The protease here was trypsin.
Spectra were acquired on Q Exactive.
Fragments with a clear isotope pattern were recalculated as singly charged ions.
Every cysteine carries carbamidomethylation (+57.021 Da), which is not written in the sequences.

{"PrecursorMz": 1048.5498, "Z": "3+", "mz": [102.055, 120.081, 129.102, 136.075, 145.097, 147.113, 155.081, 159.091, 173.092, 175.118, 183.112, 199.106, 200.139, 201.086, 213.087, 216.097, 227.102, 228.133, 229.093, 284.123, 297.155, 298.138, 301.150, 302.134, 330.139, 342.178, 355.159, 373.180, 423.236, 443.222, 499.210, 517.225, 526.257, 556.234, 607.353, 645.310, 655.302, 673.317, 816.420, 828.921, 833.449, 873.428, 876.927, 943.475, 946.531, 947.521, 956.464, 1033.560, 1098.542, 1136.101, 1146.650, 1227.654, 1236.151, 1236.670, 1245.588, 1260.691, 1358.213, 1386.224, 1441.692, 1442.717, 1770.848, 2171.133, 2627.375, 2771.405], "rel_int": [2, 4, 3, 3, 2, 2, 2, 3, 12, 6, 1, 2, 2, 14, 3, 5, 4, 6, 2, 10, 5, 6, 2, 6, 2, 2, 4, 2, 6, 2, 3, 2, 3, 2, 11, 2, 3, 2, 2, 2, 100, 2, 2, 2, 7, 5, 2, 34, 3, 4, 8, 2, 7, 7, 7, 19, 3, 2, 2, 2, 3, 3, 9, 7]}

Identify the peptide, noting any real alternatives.
AETAGSGVTVTRDPVTNNINLSIPEAITFR (near certain)

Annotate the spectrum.
102.055 -> imm E | 120.081 -> imm F | 173.092 -> a(2) | 175.118 -> y(1) | 199.106 -> PE-CO internal | 200.139 -> NI-CO internal | 201.086 -> b(2) | 213.087 -> DP internal | 216.097 -> TN internal | 227.102 -> PE internal | 228.133 -> NI internal | 229.093 -> NN internal | 284.123 -> b(3)-H2O | 298.138 -> PEA internal | 301.150 -> GSGV internal | 302.134 -> b(3) | 330.139 -> TNN internal | 342.178 -> NNI internal | 355.159 -> b(4)-H2O | 373.180 -> TRD internal | 423.236 -> y(3) | 443.222 -> TNNI internal | 499.210 -> b(6)-H2O | 517.225 -> b(6) | 526.257 -> PVTNN internal | 556.234 -> b(7)-H2O | 607.353 -> y(5) | 655.302 -> b(8)-H2O | 673.317 -> b(8) | 816.420 -> y(7)-NH3 | 828.921 -> b(17)^2+ | 833.449 -> y(7) | 873.428 -> b(10) | 876.927 -> b(18)-H2O^2+ | 946.531 -> y(8) | 956.464 -> b(11)-H2O | 1033.560 -> y(9) | 1136.101 -> y(20)^2+ | 1146.650 -> y(10) | 1227.654 -> y(22)-NH3^2+ | 1236.151 -> y(22)^2+ | 1245.588 -> b(13) | 1260.691 -> y(11) | 1386.224 -> y(26)^2+ | 1770.848 -> b(18) | 2627.375 -> y(24)

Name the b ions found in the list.
b2, b3, b6, b8, b10, b13, b17 and b18.

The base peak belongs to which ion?
It is y(7) at m/z 833.449: the last 7 residues (PEAITFR), charge 1+.

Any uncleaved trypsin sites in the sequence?
The peptide has 1, after R12.

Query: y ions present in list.
y1, y3, y5, y7, y8, y9, y10, y11, y20, y22, y24 and y26.